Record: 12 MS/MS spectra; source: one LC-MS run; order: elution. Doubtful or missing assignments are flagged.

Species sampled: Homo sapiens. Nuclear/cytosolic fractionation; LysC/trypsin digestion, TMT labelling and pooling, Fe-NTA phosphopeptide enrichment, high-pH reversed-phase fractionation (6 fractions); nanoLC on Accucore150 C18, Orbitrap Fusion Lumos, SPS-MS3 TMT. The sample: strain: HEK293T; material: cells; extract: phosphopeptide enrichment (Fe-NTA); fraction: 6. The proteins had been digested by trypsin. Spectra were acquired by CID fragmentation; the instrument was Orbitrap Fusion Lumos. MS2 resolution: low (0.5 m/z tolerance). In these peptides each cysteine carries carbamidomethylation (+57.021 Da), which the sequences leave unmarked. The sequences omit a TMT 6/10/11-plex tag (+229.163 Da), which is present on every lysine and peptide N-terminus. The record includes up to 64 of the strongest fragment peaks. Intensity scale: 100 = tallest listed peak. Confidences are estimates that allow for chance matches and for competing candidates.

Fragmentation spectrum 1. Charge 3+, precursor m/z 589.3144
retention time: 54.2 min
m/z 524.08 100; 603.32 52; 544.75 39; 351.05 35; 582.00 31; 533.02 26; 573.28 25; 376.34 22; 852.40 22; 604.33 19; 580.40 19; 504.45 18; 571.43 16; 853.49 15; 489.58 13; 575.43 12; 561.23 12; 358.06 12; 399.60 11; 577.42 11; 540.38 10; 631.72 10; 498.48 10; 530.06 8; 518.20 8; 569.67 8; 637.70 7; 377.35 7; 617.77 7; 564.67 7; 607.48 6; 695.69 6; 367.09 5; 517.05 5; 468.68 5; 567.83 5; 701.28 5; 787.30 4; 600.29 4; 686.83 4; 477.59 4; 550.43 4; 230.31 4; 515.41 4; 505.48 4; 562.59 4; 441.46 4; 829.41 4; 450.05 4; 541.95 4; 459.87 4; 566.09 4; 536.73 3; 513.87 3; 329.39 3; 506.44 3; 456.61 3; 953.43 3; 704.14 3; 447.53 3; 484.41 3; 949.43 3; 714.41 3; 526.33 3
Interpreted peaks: 376.34 [y1 +K]; 504.45 [y2 +Q]; 714.41 [y4 +PL]; 358.06 [y4++]; 441.46 [y5++ +S(ph)]; 582.00 [y8++ +PPS]; 704.14 [y10++ +PF]; 603.32 [b3 +EPF]; 351.05 [b4++ +P]; 399.60 [b5++ +P]; 631.72 [b9++]; 484.41 [y7-H3PO4++]; 533.02 [y8-H3PO4++]; 377.35 [y1 iso1]; 505.48 [y2 iso1]; 604.33 [b3 iso1]
Candidate: EPFPPSS(ph)PLQK as its M+1 isotope
Match confidence: 80%
Runners-up: EPFPPS(ph)SPLQK as its M+1 isotope (confidence 20%)

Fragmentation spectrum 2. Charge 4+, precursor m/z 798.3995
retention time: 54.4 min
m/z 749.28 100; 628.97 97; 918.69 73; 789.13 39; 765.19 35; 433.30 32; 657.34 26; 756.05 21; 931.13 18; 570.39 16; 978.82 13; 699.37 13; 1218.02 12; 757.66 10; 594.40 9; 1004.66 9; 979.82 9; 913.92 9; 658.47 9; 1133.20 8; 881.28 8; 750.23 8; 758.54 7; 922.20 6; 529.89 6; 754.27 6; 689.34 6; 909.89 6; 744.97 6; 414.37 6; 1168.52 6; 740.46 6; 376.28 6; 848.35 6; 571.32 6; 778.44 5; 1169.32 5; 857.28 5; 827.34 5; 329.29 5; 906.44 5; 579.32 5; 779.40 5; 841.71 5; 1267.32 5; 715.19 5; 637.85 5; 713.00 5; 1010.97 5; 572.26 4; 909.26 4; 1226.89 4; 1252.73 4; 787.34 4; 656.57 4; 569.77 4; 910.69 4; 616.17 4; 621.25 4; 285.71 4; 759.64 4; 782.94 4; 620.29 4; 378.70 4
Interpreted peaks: 376.28 [y1 +K]; 433.30 [y2 +G]; 570.39 [y3 +H]; 657.34 [y4 +S]; 827.34 [y6 +AV]; 918.69 [y15++]; 594.40 [b7++]; 628.97 [b8-H3PO4++]; 749.28 [b11-H3PO4++]; 857.28 [b13-H3PO4++]; 931.13 [b14-H3PO4++]; 1004.66 [b15-H3PO4++]; 1133.20 [b17-H3PO4++]; 1168.52 [b18-H3PO4++]; 913.92 [b21-H2O+++]; 789.13 [y12-H2O++ or b11-H2O++]; 1218.02 [b19-H3PO4++ or b18++]; 571.32 [y3 iso1]; 658.47 [y4 iso1]
Candidate: VNSNGKES(ph)PGSSEFFQEAVSHGK as its M+1 isotope
Match confidence: 35%
Runners-up: VNSNGKESPGSS(ph)EFFQEAVSHGK as its M+1 isotope (confidence 30%); VNSNGKESPGS(ph)SEFFQEAVSHGK as its M+1 isotope (confidence 25%)

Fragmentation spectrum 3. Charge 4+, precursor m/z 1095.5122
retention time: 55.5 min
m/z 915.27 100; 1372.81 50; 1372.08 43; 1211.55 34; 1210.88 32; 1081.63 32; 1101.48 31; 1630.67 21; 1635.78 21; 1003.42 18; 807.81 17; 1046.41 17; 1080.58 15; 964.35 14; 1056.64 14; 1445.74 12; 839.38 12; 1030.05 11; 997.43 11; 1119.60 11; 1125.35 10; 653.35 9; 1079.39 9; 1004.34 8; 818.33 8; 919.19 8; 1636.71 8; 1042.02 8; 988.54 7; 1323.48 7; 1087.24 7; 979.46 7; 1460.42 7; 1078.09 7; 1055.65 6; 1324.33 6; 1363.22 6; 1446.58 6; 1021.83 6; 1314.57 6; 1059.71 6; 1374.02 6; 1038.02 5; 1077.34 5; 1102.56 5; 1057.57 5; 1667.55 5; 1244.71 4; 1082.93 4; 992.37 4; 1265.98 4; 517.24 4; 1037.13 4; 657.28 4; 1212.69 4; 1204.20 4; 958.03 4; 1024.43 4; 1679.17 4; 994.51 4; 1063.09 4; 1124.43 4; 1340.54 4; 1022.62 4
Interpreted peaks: 1340.54 [y12]; 1042.02 [y19++]; 1211.55 [y23++]; 807.81 [y23+++]; 1372.08 [y26++ +PPQ]; 915.27 [y26+++]; 1445.74 [y27++ +M(ox)]; 964.35 [y27+++]; 1630.67 [y31++]; 1125.35 [y32+++ +I]; 1119.60 [b9]; 1635.78 [b14]; 1030.05 [y29-H2O+++]; 653.35 [b5-H3PO4]; 988.54 [b8-H2O]; 1101.48 [b9-H2O]; 1102.56 [b9-H2O iso1]; 1636.71 [b14 iso1]
Candidate: SGPIS(ph)PASIPGSQM(ox)PPQPPGSQSESSSHPALSQSPMPQER as its M+1 isotope
Match confidence: 75%
Runners-up: other (confidence 25%)

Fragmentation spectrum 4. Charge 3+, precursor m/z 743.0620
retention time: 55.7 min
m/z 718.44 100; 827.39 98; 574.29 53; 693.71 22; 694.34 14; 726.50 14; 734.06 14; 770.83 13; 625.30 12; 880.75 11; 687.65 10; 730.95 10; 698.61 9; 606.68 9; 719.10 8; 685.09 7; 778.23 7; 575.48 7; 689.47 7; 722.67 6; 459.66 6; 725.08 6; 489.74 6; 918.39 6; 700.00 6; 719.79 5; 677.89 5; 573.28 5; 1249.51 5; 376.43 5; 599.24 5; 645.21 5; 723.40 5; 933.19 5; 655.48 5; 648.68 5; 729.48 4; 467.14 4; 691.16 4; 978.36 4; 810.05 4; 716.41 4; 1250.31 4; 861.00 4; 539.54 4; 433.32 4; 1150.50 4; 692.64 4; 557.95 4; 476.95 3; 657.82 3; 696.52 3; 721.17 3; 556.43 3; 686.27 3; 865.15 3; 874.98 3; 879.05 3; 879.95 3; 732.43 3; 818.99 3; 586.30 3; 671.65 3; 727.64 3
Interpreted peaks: 574.29 [y3 +PTK]; 687.65 [y4 +L]; 1150.50 [b9]; 1249.51 [b10 +V]; 625.30 [b10++]; 827.39 [b13++ +YQL]; 556.43 [y3-H2O]; 657.82 [b11-H3PO4++]; 575.48 [y3 iso1]
Candidate: SSNAPTS(ph)PVVYQLPTK
Match confidence: 75%
Runners-up: other (confidence 25%)

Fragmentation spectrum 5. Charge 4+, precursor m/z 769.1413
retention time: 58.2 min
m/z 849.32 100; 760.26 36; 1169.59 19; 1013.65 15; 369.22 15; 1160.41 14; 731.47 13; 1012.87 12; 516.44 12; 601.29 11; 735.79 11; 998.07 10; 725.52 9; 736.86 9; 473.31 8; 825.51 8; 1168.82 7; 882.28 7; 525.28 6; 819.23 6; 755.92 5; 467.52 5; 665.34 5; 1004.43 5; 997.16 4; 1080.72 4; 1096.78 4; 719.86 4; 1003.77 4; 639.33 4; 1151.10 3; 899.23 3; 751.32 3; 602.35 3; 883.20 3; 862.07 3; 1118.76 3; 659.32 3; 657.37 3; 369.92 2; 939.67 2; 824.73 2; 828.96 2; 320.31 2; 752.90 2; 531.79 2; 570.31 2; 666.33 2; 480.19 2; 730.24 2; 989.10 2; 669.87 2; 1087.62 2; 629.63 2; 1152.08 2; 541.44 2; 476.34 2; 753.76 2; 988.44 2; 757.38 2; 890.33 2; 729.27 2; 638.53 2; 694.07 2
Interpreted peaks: 369.22 [y4++]; 525.28 [y7++ +PNT]; 1096.78 [y18++]; 731.47 [y18+++]; 601.29 [b3 +WGQ]; 1080.72 [b8]; 1012.87 [b17++]; 1118.76 [b19++ +PN]; 1169.59 [b20++ +T]; 639.33 [y4-H3PO4]; 320.31 [y4-H3PO4++]; 725.52 [y18-H2O+++]; 473.31 [y2 or b2]; 760.26 [y20-H3PO4+++ or y19+++]; 602.35 [b3 iso1]
Candidate: WGQPPSPTPVPRPPDADPNTPS(ph)PK
Match confidence: 70%
Runners-up: WGQPPSPTPVPRPPDADPNT(ph)PSPK (confidence 25%)

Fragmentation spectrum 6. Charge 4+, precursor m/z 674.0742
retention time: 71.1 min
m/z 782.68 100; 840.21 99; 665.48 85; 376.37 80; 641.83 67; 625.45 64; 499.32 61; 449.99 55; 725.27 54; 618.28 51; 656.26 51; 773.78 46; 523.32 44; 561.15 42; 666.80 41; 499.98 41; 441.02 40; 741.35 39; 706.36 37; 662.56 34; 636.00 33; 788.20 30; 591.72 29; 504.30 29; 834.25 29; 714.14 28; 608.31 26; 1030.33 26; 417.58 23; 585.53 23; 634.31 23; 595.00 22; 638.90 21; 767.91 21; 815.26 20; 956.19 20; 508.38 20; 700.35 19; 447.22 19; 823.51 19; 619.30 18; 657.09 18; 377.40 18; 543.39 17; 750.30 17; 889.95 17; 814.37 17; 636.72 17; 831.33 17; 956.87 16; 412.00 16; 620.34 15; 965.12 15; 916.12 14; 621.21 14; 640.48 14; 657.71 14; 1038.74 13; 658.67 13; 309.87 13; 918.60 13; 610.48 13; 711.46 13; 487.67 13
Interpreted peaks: 376.37 [y1 +K]; 504.30 [y2 +Q]; 561.15 [y3 +G]; 618.28 [y4 +G]; 309.87 [y4++]; 641.83 [y10++]; 725.27 [y11++ +S(ph)]; 782.68 [y12++ +N]; 840.21 [y13++ +N(deam)]; 815.26 [b7]; 706.36 [b12++]; 965.12 [b17++]; 1038.74 [b18++ +F]; 916.12 [b17-H3PO4++]; 377.40 [y1 iso1]; 619.30 [y4 iso1]
Candidate: IGGDAATTVN(deam)NS(ph)TPDFGFGGQK
Match confidence: 40%
Runners-up: IGGDAATTVNN(deam)S(ph)TPDFGFGGQK (confidence 35%); other (confidence 25%)

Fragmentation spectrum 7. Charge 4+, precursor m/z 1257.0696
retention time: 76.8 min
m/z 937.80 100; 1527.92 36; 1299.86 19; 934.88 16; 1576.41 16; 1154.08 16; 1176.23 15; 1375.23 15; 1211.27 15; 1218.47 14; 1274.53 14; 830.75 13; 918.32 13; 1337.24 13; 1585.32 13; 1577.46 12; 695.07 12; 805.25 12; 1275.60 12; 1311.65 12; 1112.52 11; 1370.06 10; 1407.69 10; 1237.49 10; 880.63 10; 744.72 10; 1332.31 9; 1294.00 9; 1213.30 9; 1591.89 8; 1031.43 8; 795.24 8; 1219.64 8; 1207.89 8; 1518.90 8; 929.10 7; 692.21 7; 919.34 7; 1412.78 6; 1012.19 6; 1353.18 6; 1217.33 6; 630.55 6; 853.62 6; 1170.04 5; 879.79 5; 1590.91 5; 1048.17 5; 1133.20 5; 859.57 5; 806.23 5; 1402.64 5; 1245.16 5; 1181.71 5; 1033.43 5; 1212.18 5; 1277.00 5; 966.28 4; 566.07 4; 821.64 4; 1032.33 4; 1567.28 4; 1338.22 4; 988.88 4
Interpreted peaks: none
Candidate: not identified

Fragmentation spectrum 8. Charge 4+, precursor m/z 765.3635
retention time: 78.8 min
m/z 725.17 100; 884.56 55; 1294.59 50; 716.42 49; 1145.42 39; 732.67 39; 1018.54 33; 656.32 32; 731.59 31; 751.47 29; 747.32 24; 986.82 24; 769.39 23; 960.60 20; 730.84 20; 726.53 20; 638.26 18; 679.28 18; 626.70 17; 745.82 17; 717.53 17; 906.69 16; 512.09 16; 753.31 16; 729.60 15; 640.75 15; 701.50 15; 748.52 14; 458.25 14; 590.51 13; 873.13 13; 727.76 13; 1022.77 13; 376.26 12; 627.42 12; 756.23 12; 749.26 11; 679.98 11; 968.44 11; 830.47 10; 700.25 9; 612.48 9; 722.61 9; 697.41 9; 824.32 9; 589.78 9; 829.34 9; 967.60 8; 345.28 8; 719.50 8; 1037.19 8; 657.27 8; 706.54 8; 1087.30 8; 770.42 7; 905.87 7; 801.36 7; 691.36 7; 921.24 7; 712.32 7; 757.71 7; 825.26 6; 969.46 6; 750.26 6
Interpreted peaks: 512.09 [y4]; 691.36 [y12++]; 749.26 [y13++ +D]; 884.56 [y16++ +PSS]; 1018.54 [y18++ +TS(ph)]; 712.32 [y19+++ +V]; 731.59 [y20+++ +G]; 1145.42 [y21++ +P]; 801.36 [y22+++ +I]; 345.28 [b1 +D]; 458.25 [b2 +L]; 656.32 [b4 +PT]; 769.39 [b5 +I]; 638.26 [b4-H2O]; 751.47 [b5-H2O]; 732.67 [b13-H3PO4++]; 657.27 [b4 iso1]; 770.42 [b5 iso1]
Candidate: DLPTIPGVTS(ph)PSSDEPPMEASQSHLR as its M+1 isotope
Match confidence: 85%
Runners-up: DLPTIPGVT(ph)SPSSDEPPMEASQSHLR as its M+1 isotope (confidence 10%)

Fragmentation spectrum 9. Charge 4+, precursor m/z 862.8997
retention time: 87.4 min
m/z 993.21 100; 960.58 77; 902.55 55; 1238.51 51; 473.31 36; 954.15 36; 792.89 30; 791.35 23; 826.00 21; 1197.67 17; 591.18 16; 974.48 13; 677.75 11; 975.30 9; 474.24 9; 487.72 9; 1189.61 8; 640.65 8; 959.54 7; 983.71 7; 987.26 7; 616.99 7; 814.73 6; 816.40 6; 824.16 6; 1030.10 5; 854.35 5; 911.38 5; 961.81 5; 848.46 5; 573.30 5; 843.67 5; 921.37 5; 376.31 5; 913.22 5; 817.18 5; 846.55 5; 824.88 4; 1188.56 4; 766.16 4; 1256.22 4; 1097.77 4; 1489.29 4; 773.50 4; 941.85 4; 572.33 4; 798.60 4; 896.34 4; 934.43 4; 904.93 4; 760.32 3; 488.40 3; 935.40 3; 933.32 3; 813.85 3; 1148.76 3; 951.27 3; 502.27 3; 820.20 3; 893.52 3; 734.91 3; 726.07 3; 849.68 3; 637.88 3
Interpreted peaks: none
Candidate: no confident match

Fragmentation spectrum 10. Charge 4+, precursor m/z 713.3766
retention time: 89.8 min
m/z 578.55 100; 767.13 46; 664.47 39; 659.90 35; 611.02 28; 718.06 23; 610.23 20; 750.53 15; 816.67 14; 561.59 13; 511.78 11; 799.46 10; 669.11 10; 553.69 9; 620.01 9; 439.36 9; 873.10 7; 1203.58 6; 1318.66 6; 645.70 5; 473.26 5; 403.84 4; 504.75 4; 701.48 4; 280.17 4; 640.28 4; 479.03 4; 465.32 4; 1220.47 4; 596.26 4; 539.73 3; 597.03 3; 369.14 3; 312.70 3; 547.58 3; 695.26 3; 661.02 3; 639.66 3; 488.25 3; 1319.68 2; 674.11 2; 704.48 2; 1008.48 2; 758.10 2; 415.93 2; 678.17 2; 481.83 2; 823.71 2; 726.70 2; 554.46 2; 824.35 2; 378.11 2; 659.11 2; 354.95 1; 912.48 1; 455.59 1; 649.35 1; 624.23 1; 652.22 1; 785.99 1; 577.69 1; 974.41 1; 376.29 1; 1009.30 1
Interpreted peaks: 473.26 [y2 +PK]; 465.32 [y4++ +VK]; 578.55 [y6++ +PE]; 669.11 [y7++ +T(ph)]; 767.13 [y9++ +PV]; 511.78 [y9+++]; 816.67 [y10++ +V]; 873.10 [y11++ +L]; 312.70 [b3++ +S(ph)AR]; 488.25 [b6++ +LS(ph)A]; 553.69 [b7++ +M]; 610.23 [b8++ +L]; 1318.66 [b9 +V]; 659.90 [b9++]; 620.01 [y7-H3PO4++]; 718.06 [y9-H3PO4++]; 403.84 [b5-H3PO4++]; 439.36 [b6-H3PO4++]; 504.75 [b7-H3PO4++]; 561.59 [b8-H3PO4++]; 611.02 [b9-H3PO4++]; 799.46 [b12-H3PO4++]; 596.26 [a3]
Candidate: S(ph)ARLS(ph)AMLVPVT(ph)PEVKPK
Match confidence: 95%
Mass error: -4.5 ppm

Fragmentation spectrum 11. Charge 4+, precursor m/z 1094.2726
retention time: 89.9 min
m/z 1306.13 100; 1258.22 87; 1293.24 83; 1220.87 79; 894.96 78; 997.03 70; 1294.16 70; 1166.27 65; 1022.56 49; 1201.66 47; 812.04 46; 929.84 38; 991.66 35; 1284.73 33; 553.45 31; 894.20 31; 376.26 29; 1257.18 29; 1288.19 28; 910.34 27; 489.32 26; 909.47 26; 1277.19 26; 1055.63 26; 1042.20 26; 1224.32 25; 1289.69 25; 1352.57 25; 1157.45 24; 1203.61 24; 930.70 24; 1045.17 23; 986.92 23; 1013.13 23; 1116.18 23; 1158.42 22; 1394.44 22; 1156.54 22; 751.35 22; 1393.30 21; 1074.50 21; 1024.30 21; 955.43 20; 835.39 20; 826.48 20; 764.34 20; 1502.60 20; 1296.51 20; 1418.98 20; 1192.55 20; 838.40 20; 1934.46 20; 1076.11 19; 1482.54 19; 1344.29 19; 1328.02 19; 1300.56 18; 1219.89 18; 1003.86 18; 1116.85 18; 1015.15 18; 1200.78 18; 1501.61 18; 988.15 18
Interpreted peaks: 376.26 [y1 +K]; 489.32 [y2 +L]; 764.34 [y5 +SST]; 835.39 [y6 +A]; 929.84 [y17++]; 1277.19 [y24++]; 1306.13 [y25++ +G]; 838.40 [b5]; 909.47 [b6 +A]; 1501.61 [b12]; 751.35 [b12++]; 1116.18 [b20++]; 1293.24 [b24++]; 1116.85 [b21-H3PO4++]; 1156.54 [b21-H2O++]; 1502.60 [b12 iso1]
Candidate: SLS(ph)LQASDFDGASSSGNPEAVALAPDAYSTGSSSASSTLK as its M+2 isotope
Match confidence: 55%
Runners-up: S(ph)LSLQASDFDGASSSGNPEAVALAPDAYSTGSSSASSTLK as its M+2 isotope (confidence 15%); SLSLQAS(ph)DFDGASSSGNPEAVALAPDAYSTGSSSASSTLK as its M+2 isotope (confidence 10%); other (confidence 20%)

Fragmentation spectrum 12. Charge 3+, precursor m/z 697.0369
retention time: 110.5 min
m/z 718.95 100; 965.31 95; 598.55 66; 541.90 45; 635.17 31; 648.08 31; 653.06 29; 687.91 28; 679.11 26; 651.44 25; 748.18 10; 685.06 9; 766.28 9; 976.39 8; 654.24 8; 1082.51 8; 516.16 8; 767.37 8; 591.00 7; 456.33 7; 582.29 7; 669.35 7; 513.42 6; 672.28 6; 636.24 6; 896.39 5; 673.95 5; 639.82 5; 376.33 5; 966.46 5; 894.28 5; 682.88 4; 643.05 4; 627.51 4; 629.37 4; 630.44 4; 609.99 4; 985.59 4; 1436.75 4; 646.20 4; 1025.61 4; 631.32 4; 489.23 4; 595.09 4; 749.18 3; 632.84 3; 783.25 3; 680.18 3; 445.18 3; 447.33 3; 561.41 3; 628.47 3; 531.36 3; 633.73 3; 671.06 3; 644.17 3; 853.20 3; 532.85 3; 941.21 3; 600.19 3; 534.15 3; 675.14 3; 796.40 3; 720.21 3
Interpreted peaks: 653.06 [y6]; 766.28 [y7 +L]; 894.28 [y8 +Q]; 456.33 [b2 +II]; 896.39 [b6]; 1025.61 [b7 +E]; 1082.51 [b8 +G]; 541.90 [b8++]; 598.55 [b9++ +L]; 1436.75 [b11 +QL]; 718.95 [b11++]; 985.59 [b16++]; 635.17 [y6-H2O]; 748.18 [y7-H2O]; 796.40 [y8-H3PO4]; 976.39 [b16-H2O++]; 749.18 [y7-H2O iso1]
Candidate: IIPTLEEGLQLPS(ph)PTAT
Match confidence: 70%
Runners-up: IIPTLEEGLQLPSPT(ph)AT (confidence 20%)